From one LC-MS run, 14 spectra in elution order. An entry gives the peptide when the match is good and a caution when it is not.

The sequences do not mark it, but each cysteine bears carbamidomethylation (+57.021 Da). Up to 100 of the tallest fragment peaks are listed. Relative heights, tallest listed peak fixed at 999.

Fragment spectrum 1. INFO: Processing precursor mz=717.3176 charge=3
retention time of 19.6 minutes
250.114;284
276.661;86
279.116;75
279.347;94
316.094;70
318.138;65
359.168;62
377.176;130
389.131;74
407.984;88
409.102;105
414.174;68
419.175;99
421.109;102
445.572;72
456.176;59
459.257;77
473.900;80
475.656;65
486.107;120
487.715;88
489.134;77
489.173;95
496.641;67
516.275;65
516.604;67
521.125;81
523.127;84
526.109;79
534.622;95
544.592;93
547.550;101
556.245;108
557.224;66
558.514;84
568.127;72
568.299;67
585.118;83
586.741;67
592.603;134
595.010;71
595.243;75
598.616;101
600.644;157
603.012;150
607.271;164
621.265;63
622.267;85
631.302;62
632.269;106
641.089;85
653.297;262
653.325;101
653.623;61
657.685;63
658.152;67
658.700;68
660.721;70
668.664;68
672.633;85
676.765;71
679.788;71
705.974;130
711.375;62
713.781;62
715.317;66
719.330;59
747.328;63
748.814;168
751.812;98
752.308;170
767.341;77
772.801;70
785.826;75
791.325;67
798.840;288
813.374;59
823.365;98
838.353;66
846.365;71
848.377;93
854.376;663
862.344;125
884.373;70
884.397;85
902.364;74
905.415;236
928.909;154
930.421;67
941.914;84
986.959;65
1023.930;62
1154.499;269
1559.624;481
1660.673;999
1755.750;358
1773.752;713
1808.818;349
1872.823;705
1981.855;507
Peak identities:
y4+: 556.25
y5+: 653.30
y6+: 767.34
y7+: 854.38
y9+: 1154.50
y10++: 621.27
y12++: 751.81
y13+: 1559.62
y14+: 1660.67
y15+: 1773.75
y16+: 1872.82
y7-NH3++: 419.18
y15-H2O+: 1755.75
y16-CH4SO+: 1808.82
b3-H2O+: 359.17
b6-NH3+: 631.30
a2+: 250.11
y12++ 13C: 752.31
Shortlist:
1. NYVLTGM[Oxidation]NSYHSNPHEDR | 99%
Monoisotopic mass: 2148.9283 Da; Share of listed intensity explained: 43%

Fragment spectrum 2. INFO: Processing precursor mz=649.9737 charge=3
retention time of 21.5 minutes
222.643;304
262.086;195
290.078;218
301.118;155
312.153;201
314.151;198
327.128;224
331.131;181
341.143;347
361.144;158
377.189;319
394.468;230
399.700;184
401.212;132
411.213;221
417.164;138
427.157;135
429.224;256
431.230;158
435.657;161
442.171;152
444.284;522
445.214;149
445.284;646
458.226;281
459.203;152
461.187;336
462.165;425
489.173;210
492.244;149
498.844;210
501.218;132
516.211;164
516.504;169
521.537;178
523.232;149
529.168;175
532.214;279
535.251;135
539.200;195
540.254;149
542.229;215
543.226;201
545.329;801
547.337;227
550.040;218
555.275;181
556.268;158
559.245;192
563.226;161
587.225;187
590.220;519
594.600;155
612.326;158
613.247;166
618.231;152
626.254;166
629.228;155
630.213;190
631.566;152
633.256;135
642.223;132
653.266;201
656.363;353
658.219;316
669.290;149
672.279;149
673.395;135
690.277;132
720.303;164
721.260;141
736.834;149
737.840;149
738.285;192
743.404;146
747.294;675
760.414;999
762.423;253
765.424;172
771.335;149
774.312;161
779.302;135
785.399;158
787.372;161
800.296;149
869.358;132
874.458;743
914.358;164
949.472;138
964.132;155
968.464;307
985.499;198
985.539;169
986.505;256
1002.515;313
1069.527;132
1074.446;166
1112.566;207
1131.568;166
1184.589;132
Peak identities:
y4+: 444.28
y4++: 222.64
y5+: 545.33
y7+: 760.41
y8+: 874.46
y9+: 1002.52
b5+: 458.23
b7+: 747.29
b10+: 1074.45
y6-NH3+: 656.36
y8-NH3++: 429.22
y9-NH3+: 985.50
y10-H2O+: 1112.57
y11-NH3+: 1184.59
y13-H2O++: 736.83
y14-H2O++: 787.37
int. TCEA: 462.17
int. CEAQ: 489.17
Shortlist:
1. AGEVTCEAQQNSQTPVTK | 90%
Monoisotopic mass: 1946.9004 Da; Share of listed intensity explained: 31%

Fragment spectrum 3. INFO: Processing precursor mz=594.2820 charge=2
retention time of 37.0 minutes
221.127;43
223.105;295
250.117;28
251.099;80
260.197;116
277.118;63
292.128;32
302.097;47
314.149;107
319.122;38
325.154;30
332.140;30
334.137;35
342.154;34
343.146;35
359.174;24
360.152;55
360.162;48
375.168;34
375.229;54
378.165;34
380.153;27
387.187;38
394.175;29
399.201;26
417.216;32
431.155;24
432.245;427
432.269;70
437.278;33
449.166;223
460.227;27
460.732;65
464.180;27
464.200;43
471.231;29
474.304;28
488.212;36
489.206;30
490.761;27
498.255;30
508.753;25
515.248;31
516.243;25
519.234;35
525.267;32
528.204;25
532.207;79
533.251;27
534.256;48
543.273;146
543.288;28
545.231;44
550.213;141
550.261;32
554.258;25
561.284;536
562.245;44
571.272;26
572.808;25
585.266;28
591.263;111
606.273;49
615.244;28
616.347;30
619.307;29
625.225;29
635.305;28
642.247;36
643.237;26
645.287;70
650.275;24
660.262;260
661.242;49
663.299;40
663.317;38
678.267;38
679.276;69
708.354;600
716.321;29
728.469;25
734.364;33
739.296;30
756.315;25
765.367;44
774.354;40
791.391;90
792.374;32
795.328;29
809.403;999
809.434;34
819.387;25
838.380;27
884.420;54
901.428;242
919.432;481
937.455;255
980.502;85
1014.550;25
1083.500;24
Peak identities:
y2+: 260.20
y3+: 375.23
y4+: 432.25
y5+: 561.28
y6+: 708.35
y7+: 809.40
y8+: 937.46
b2+: 251.10
b6+: 756.32
y5-H2O+: 543.27
y7-H2O+: 791.39
y7-NH3+: 792.37
y8-H2O++: 460.23
y9-NH3+: 1083.50
b6-NH3+: 739.30
b7-H2O+: 795.33
a2+: 223.11
prec-H2O++: 585.27
int. FE: 277.12
int. YQ: 292.13
int. EGD: 302.10
int. FEG: 334.14
int. TFE-H2O: 360.15
int. TFE: 378.17
int. FEGD: 449.17
Shortlist:
1. SYQTFEGDLK | 99%
Monoisotopic mass: 1186.5506 Da; Share of listed intensity explained: 53%

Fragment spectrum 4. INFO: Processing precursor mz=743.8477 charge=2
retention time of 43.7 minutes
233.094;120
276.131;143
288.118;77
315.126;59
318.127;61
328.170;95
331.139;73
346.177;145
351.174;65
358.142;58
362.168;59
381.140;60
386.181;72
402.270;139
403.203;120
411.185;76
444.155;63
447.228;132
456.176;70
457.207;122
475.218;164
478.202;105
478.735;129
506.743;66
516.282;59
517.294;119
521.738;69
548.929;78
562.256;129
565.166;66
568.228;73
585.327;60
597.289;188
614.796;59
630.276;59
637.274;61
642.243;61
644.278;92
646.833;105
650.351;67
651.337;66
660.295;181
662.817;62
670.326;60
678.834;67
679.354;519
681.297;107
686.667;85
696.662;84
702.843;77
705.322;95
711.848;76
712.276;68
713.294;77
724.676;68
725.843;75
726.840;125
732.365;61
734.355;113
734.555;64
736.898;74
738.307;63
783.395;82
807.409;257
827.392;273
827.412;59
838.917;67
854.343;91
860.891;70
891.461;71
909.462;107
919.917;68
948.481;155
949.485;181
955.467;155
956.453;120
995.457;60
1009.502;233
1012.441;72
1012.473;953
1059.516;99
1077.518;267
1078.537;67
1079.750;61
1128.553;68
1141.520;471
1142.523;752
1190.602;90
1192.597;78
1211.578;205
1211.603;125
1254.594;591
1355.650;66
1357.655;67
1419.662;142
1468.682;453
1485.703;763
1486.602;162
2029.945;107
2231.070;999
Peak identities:
y4+: 402.27
y5+: 517.29
y7+: 827.39
y8+: 955.47
y9+: 1012.47
y9++: 506.74
y10+: 1141.52
y11+: 1254.59
y12+: 1355.65
b2+: 233.09
b3+: 346.18
b4+: 475.22
b6+: 660.30
y9-NH3+: 995.46
y10-CH4SO+: 1077.52
y10-H2O++: 562.26
y11-CH4SO+: 1190.60
b3-H2O+: 328.17
b4-H2O+: 457.21
a4+: 447.23
prec-CH4SO++: 711.85
int. EGQ: 315.13
Shortlist:
1. MTIEGQM[Oxidation]YDGVVK | 99%
Monoisotopic mass: 1485.6844 Da; Share of listed intensity explained: 31%

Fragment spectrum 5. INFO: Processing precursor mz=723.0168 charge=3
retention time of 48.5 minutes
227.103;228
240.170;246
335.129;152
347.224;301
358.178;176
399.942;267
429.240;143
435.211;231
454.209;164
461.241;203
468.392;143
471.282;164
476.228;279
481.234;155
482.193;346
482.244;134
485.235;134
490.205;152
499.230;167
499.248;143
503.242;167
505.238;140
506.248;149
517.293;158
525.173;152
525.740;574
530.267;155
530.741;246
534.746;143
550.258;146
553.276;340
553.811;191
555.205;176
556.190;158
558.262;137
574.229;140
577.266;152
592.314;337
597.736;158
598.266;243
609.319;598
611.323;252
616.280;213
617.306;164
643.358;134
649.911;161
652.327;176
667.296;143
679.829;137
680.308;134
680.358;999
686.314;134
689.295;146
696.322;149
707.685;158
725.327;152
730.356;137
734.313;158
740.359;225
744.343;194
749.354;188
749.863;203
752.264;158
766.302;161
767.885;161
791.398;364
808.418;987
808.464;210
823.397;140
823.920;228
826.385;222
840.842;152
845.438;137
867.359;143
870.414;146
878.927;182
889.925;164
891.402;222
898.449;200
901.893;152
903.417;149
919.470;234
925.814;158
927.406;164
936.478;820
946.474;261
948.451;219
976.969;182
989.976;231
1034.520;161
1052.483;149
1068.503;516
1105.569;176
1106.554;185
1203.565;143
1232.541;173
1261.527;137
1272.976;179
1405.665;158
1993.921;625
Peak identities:
y3+: 347.22
y5+: 609.32
y6+: 680.36
y7+: 808.42
y8+: 936.48
y14++: 826.39
b7+: 740.36
b9++: 499.23
b10+: 1068.50
b10++: 534.75
b11++: 616.28
b12++: 680.31
b13++: 744.34
y7-NH3+: 791.40
y10-NH3++: 577.27
y13-NH3++: 749.35
b10-H2O++: 525.74
b16-H2O++: 901.89
int. EHSQ: 482.19
y13-NH3++ 13C: 749.86
Shortlist:
1. TATIEHSQEAYQQAFDISK | 99%
Monoisotopic mass: 2166.0229 Da; Share of listed intensity explained: 34%

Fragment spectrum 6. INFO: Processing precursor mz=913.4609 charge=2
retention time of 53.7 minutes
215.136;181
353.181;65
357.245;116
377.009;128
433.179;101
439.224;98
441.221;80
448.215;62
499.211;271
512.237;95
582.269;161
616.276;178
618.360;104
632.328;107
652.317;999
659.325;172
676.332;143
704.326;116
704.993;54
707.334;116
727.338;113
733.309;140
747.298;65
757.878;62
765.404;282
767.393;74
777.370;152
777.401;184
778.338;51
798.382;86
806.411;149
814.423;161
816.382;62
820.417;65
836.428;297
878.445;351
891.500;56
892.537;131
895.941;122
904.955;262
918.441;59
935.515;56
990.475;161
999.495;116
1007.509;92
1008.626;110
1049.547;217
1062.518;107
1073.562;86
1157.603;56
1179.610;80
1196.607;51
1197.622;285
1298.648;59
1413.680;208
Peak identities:
y3+: 441.22
y5+: 652.32
y6+: 765.40
y7+: 836.43
y8+: 935.52
y10+: 1049.55
y11+: 1196.61
b7+: 777.37
b10+: 990.48
y11-NH3+: 1179.61
b5-NH3+: 512.24
b8-H2O+: 816.38
b12-NH3+: 1157.60
prec-NH3++: 904.96
Shortlist:
1. AQITDTFGGVALPNHER | 90%
Monoisotopic mass: 1824.9119 Da; Share of listed intensity explained: 36%

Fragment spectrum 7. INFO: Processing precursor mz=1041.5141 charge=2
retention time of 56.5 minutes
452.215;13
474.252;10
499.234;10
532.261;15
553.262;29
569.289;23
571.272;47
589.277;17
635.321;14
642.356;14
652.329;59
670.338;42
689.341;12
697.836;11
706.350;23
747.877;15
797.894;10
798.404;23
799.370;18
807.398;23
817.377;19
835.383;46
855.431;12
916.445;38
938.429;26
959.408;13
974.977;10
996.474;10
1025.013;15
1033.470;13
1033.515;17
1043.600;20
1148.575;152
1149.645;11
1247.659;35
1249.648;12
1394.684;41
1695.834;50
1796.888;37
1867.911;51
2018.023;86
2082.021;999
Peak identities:
y5+: 569.29
y6+: 706.35
y7+: 807.40
y8+: 938.43
y10+: 1148.58
y11+: 1247.66
y12+: 1394.68
y12++: 697.84
y14++: 797.89
y15+: 1695.83
y16+: 1796.89
y17+: 1867.91
b6+: 589.28
b8+: 835.38
y9-H2O+: 1033.52
y12-NH3++: 689.34
b6-H2O+: 571.27
b7-H2O+: 670.34
b8-H2O+: 817.38
b9-H2O+: 916.45
prec+: 2082.02
Shortlist:
1. VDATTTVM[Oxidation]VPLMTHTGTYK | 99%
Monoisotopic mass: 2081.0173 Da; Share of listed intensity explained: 80%

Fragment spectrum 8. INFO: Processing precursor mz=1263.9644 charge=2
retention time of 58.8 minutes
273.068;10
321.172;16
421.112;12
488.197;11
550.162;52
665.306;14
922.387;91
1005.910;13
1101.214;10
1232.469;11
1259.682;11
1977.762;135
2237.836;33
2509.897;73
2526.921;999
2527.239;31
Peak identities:
y3+: 321.17
y6+: 665.31
y8+: 922.39
y16+: 1977.76
y18+: 2237.84
b3+: 421.11
b4+: 550.16
prec+: 2526.92
Shortlist:
1. ECMEPYMDLCM[Oxidation]EPCTQDSSK | 55%
2. ECMEPYM[Oxidation]DLCMEPCTQDSSK | 35%
The peaks do not settle the modification site.

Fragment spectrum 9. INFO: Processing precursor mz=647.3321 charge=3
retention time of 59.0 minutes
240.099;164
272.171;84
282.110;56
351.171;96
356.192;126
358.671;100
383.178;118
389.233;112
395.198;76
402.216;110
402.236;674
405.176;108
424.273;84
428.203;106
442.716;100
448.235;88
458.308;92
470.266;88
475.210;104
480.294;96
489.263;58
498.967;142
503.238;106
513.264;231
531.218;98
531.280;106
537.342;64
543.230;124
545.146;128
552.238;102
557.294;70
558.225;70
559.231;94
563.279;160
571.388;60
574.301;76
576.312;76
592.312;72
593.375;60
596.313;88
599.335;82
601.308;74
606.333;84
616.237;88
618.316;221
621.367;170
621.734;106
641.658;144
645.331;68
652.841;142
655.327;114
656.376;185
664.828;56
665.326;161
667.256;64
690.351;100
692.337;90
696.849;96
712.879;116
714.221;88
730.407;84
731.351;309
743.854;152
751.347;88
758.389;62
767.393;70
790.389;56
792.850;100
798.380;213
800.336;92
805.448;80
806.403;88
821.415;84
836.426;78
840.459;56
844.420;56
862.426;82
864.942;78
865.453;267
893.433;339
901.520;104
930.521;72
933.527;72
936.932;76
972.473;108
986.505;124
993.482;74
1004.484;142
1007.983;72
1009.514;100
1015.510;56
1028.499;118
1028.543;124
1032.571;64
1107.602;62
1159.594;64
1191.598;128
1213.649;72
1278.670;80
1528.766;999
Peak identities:
y4+: 402.24
y5+: 531.28
y6+: 618.32
y8+: 836.43
y9+: 893.43
y12+: 1191.60
y12++: 596.31
y13++: 664.83
y15+: 1528.77
y17++: 864.94
b8+: 806.40
y5-H2O+: 513.26
y10-NH3+: 1004.48
b3-NH3+: 282.11
b4-NH3+: 395.20
b13-H2O++: 652.84
b14-NH3++: 696.85
prec-NH3+++: 641.66
int. GIQG: 356.19
Shortlist:
1. NPSLSIHGIQGAFSEPGTK | 99%
Monoisotopic mass: 1938.9799 Da; Share of listed intensity explained: 32%

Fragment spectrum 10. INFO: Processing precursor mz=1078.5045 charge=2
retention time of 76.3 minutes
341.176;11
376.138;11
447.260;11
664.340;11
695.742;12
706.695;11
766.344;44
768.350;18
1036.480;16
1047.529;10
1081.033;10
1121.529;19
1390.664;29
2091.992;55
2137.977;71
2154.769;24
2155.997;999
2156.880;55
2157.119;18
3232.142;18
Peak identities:
y6+: 664.34
y11+: 1121.53
y14+: 1390.66
b7+: 766.34
prec+: 2156.00
Shortlist:
1. M[Oxidation]GTSIM[Oxidation]LPTAGGDLDISSAMR | 60%

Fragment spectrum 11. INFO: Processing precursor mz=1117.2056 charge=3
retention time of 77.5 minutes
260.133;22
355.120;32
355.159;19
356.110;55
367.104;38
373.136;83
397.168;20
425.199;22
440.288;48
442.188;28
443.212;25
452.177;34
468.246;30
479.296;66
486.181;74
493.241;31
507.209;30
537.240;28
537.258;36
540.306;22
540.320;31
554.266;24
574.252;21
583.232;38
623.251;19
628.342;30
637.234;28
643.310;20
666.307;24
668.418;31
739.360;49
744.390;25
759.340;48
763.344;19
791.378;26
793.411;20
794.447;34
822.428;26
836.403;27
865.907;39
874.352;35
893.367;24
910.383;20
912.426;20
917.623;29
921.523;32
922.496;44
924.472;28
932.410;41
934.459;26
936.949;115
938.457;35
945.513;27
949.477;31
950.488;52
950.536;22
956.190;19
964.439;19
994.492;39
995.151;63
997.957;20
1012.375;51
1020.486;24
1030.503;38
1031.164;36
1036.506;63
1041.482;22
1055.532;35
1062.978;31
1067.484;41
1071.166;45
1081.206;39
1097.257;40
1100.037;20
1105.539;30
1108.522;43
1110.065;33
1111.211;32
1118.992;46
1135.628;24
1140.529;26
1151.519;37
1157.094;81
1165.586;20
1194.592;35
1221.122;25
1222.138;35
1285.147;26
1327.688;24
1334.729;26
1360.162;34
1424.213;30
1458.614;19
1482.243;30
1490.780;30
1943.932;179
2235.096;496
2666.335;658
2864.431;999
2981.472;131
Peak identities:
y5+: 540.32
y6+: 668.42
y8+: 945.51
y14++: 744.39
y16++: 865.91
y18++: 936.95
y19+: 1943.93
y22++: 1100.04
y25++: 1285.15
y26+: 2666.34
y28+: 2864.43
y30+++: 1036.51
b4+: 486.18
b5+: 583.23
b8+: 910.38
b10+: 1151.52
y20-NH3++: 1020.49
y21-H2O++: 1055.53
y28-NH3++: 1424.21
b8-NH3+: 893.37
prec-H2O+++: 1111.21
int. PEQ: 355.16
int. EQD: 373.14
int. PTPE: 425.20
int. PEQL: 468.25
Shortlist:
1. [Acetyl]-AEQDPTPEQLAAIAAANEEAEGGVNYKPPAQK | 90%
Monoisotopic mass: 3348.6110 Da; Share of listed intensity explained: 47%

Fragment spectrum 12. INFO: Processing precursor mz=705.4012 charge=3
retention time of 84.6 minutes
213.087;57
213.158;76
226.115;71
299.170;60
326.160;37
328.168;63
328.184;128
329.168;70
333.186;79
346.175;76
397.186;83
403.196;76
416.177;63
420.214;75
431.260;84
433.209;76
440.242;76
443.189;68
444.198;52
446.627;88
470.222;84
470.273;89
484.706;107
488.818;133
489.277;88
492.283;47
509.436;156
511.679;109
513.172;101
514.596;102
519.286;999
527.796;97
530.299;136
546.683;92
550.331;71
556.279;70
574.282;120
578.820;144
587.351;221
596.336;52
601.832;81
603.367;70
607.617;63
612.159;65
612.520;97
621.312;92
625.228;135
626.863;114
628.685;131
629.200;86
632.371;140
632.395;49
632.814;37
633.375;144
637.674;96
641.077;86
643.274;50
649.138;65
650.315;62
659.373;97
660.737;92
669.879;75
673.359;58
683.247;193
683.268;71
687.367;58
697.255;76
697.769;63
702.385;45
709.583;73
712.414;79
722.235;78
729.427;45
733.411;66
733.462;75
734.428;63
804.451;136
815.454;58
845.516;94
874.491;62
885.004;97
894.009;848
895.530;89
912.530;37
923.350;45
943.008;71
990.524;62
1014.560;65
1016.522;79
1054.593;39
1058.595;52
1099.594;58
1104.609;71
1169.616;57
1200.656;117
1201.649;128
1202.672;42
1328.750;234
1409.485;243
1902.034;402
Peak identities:
y3+: 333.19
y4+: 420.21
y5+: 519.29
y6+: 632.37
y7+: 733.41
y8+: 804.45
y10+: 990.52
y12+: 1200.66
y13+: 1328.75
y17++: 894.01
y17+++: 596.34
y18+: 1902.03
b2+: 213.16
b3+: 328.18
b6+: 673.36
y4-NH3+: 403.20
y14-H2O++: 712.41
y17-H2O++: 885.00
y18-NH3++: 943.01
int. PFT: 346.18
int. PFTIK: 587.35
y12+ 13C: 1201.65
Shortlist:
1. VIDPFTIKPLDAATIVSSAR | 99%
Monoisotopic mass: 2113.1783 Da; Share of listed intensity explained: 40%

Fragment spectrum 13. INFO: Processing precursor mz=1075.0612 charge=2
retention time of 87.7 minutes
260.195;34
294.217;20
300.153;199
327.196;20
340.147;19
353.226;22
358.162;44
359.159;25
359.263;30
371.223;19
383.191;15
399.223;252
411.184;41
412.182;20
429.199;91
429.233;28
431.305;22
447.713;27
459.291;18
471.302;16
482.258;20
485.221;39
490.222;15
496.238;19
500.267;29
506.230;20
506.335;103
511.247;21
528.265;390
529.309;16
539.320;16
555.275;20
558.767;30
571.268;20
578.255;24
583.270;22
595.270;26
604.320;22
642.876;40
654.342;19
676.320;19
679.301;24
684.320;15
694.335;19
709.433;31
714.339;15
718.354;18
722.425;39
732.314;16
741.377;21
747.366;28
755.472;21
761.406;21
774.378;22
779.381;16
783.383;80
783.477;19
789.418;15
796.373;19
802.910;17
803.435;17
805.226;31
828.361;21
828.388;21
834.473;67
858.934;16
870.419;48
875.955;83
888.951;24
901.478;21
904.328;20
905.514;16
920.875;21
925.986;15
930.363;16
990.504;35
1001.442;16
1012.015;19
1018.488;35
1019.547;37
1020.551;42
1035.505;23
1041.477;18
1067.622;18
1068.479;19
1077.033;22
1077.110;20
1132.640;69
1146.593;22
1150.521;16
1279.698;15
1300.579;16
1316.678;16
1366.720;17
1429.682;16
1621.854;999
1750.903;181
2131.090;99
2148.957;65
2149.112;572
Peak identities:
y2+: 260.20
y3+: 359.26
y4+: 506.34
y7+: 834.47
y8+: 905.51
y9+: 1019.55
y10+: 1132.64
y11+: 1279.70
y12+: 1366.72
y15+: 1621.85
y16+: 1750.90
y16++: 875.96
b3+: 300.15
b4+: 399.22
b5+: 528.27
b8+: 783.38
b9+: 870.42
b14+: 1429.68
y15-NH3++: 802.91
b7-H2O+: 694.34
a5+: 500.27
prec+: 2149.11
int. EVE-H2O: 340.15
int. EVE: 358.16
y9+ 13C: 1020.55
Shortlist:
1. AVEVEPSASFLNANDVFVLK | 99%
Monoisotopic mass: 2148.1103 Da; Share of listed intensity explained: 65%

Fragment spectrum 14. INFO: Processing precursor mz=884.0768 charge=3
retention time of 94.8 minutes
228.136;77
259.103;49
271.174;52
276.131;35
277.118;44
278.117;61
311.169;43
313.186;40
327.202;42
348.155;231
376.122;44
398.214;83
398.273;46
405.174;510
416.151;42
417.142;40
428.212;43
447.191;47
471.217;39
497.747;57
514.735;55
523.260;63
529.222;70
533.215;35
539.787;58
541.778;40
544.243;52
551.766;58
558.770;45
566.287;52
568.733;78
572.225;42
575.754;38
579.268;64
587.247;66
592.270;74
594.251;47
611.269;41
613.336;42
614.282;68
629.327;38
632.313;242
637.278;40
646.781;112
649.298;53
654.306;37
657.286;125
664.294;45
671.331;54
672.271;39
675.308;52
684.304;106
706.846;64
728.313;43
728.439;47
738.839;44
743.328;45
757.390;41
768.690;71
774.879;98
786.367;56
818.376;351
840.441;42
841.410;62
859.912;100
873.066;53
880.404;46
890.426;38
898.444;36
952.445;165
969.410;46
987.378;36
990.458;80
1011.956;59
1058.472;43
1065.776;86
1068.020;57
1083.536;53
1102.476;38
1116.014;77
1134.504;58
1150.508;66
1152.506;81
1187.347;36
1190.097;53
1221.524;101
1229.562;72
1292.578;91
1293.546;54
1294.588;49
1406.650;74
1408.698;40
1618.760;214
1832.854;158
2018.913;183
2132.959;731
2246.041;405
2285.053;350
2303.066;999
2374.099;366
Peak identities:
y3+: 398.21
y9+: 990.46
y10+: 1150.51
y10++: 575.75
y11+: 1221.52
y11++: 611.27
y12+: 1292.58
y12++: 646.78
y14++: 738.84
y16+: 1618.76
y19++: 952.45
y21+: 2132.96
y22+: 2246.04
y23+: 2303.07
y24+: 2374.10
b2+: 277.12
b3+: 348.16
b4+: 405.17
b6+: 632.31
b8+: 818.38
b19+: 1832.85
b21+: 2018.91
y21-NH3++: 1058.47
y23-H2O+: 2285.05
b2-H2O+: 259.10
b6-H2O+: 614.28
int. VAAA: 313.19
int. AAAL: 327.20
Shortlist:
1. [Acetyl]-SFAGLNDADVAAALAACTAADSFNHK | 99%
Monoisotopic mass: 2649.2129 Da; Share of listed intensity explained: 60%

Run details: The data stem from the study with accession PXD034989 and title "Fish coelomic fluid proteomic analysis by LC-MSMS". Proteins were digested with trypsin. For these measurements the instrument was timsTOF Pro.